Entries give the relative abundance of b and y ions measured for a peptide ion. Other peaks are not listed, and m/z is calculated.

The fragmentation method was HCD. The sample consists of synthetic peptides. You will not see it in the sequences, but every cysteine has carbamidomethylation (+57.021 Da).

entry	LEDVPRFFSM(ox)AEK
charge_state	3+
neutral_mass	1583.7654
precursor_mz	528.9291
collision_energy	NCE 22
147.113:0.004 <y1>;
243.134:0.229 <b2>;
355.695:0.003 <b6++>;
358.161:0.044 <b3>;
429.229:0.021 <b7++>;
457.229:0.017 <b4>;
564.779:0.159 <y9++>;
581.260:0.005 <y5>;
614.313:0.068 <y10++>;
671.827:1.000 <y11++>;
736.348:0.390 <y12++>

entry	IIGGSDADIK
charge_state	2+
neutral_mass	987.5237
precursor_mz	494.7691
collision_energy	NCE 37
147.113:0.256 <y1>;
227.175:0.189 <b2>;
260.197:0.671 <y2>;
284.197:0.012 <b3>;
324.664:0.003 <y6++>;
375.224:0.212 <y3>;
428.250:0.012 <b5>;
446.261:0.256 <y4>;
543.277:0.009 <b6>;
561.288:0.064 <y5>;
648.320:0.053 <y6>;
705.341:0.096 <y7>;
729.341:0.014 <b8>;
762.363:1.000 <y8>;
875.447:0.159 <y9>

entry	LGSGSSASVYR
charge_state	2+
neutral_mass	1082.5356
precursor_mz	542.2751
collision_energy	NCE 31
171.113:0.373 <b2>;
175.119:0.107 <y1>;
258.145:0.095 <b3>;
315.166:0.012 <b4>;
338.182:0.150 <y2>;
437.251:0.084 <y3>;
457.222:0.013 <y9++>;
524.283:0.422 <y4>;
595.320:0.380 <y5>;
682.352:0.592 <y6>;
769.384:0.406 <y7>;
826.405:0.542 <y8>;
913.437:0.622 <y9>;
970.459:1.000 <y10>

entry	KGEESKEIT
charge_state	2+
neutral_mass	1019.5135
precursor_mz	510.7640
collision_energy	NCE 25
120.066:0.697 <y1>;
315.166:0.017 <b3>;
330.172:0.043 <b6++>;
362.192:0.016 <y3>;
444.209:0.020 <b4>;
451.235:0.102 <b8++>;
531.241:0.059 <b5>;
659.336:0.747 <b6>;
788.378:0.040 <b7>;
901.463:1.000 <b8>

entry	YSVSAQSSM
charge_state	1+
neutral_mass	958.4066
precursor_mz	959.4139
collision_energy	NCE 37
150.058:0.491 <y1>;
237.090:0.419 <y2>;
251.103:1.000 <b2>;
324.122:0.067 <y3>;
350.171:0.095 <b3>;
437.203:0.188 <b4>;
452.181:0.042 <y4>;
508.240:0.081 <b5>

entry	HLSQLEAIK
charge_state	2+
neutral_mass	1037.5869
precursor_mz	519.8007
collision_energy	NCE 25
147.113:0.214 <y1>;
251.150:0.694 <b2>;
260.197:0.073 <y2>;
290.166:0.012 <b5++>;
331.234:0.107 <y3>;
338.182:0.028 <b3>;
354.687:0.059 <b6++>;
390.206:0.083 <b7++>;
446.748:0.007 <b8++>;
451.271:0.007 <y8++>;
460.277:0.027 <y4>;
466.241:0.030 <b4>;
573.361:0.026 <y5>;
579.325:0.038 <b5>;
701.419:0.041 <y6>;
708.367:0.122 <b6>;
779.405:0.292 <b7>;
788.451:1.000 <y7>;
892.489:0.196 <b8>;
901.535:0.360 <y8>

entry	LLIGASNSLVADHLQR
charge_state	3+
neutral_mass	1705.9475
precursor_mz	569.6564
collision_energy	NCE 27
175.119:0.043 <y1>;
227.175:0.590 <b2>;
303.178:0.029 <y2>;
340.259:0.037 <b3>;
370.196:0.005 <y6++>;
397.281:0.012 <b4>;
416.262:0.031 <y3>;
419.730:0.013 <y7++>;
468.318:0.005 <b5>;
476.272:0.015 <y8++>;
519.788:0.023 <y9++>;
553.320:0.074 <y4>;
576.810:0.051 <y10++>;
620.326:0.183 <y11++>;
655.844:0.167 <y12++>;
668.347:0.053 <y5>;
684.355:0.927 <y13++>;
739.385:0.171 <y6>;
740.897:1.000 <y14++>;
756.425:0.012 <b8>;
797.439:0.082 <y15++>;
838.453:0.131 <y7>;
951.537:0.037 <y8>;
1038.569:0.028 <y9>;
1152.612:0.012 <y10>;
1239.644:0.010 <y11>

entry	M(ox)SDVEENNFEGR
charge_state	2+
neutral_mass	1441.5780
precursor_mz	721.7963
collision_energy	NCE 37
175.119:0.200 <y1>;
232.140:0.551 <y2>;
235.075:0.732 <b2>;
350.102:0.591 <b3>;
361.183:0.219 <y3>;
449.170:0.079 <b4>;
508.251:0.196 <y4>;
578.213:0.030 <b5>;
622.294:0.229 <y5>;
736.337:0.542 <y6>;
865.380:0.599 <y7>;
994.422:1.000 <y8>;
1093.491:0.400 <y9>;
1208.518:0.322 <y10>;
1295.550:0.138 <y11>

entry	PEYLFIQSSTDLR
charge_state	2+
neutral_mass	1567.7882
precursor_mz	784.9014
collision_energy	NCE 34
175.119:0.109 <y1>;
227.103:1.000 <b2>;
288.203:0.727 <y2>;
390.166:0.892 <b3>;
403.230:0.026 <y3>;
403.704:0.003 <y7++>;
460.246:0.004 <y8++>;
503.250:0.208 <b4>;
591.310:0.067 <y5>;
650.318:0.122 <b5>;
678.342:0.223 <y6>;
763.403:0.024 <b6>;
806.400:0.365 <y7>;
891.461:0.006 <b7>;
919.484:0.435 <y8>;
978.493:0.003 <b8>;
1066.553:0.523 <y9>;
1179.637:0.208 <y10>;
1281.600:0.004 <b11>;
1342.700:0.222 <y11>;
1471.743:0.065 <y12>

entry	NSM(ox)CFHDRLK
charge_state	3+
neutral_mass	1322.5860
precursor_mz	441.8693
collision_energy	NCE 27
147.113:0.061 <y1>;
202.082:0.082 <b2>;
208.653:0.023 <y3++>;
260.197:0.025 <y2>;
266.166:0.014 <y4++>;
334.696:0.096 <y5++>;
349.118:0.015 <b3>;
408.230:0.128 <y6++>;
416.298:0.122 <y3>;
488.245:0.559 <y7++>;
531.325:0.139 <y4>;
561.763:0.577 <y8++>;
589.247:0.036 <b9++>;
605.279:1.000 <y9++>;
668.384:0.121 <y5>;
815.452:0.066 <y6>;
975.483:0.036 <y7>

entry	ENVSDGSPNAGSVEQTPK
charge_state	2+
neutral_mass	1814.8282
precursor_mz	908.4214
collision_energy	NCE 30
147.113:0.030 <y1>;
244.093:0.640 <b2>;
244.166:0.322 <y2>;
343.161:0.196 <b3>;
345.213:0.143 <y3>;
430.193:0.045 <b4>;
473.272:0.099 <y4>;
545.220:0.026 <b5>;
564.288:0.182 <y11++>;
602.314:0.164 <y5>;
607.804:0.017 <y12++>;
689.274:0.100 <b7>;
701.383:0.078 <y6>;
737.344:0.015 <y15++>;
786.879:0.007 <y16++>;
788.415:0.081 <y7>;
845.436:0.303 <y8>;
916.473:0.161 <y9>;
971.406:0.020 <b10>;
1030.516:0.069 <y10>;
1127.569:1.000 <y11>;
1214.601:0.100 <y12>;
1271.623:0.204 <y13>;
1386.650:0.135 <y14>;
1473.682:0.204 <y15>;
1572.750:0.022 <y16>

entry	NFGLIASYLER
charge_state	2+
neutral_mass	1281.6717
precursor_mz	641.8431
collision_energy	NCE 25
175.119:0.037 <y1>;
262.119:0.491 <b2>;
304.162:0.044 <y2>;
319.140:0.622 <b3>;
417.246:0.048 <y3>;
426.235:0.016 <y7++>;
432.224:0.480 <b4>;
482.777:0.003 <y8++>;
511.287:0.009 <y9++>;
545.308:0.145 <b5>;
580.309:0.104 <y4>;
584.822:0.059 <y10++>;
616.345:0.046 <b6>;
667.341:0.353 <y5>;
703.377:0.015 <b7>;
738.378:0.984 <y6>;
851.462:1.000 <y7>;
866.441:0.006 <b8>;
964.546:0.177 <y8>;
979.525:0.007 <b9>;
1021.568:0.859 <y9>;
1108.567:0.006 <b10>;
1168.636:0.006 <y10>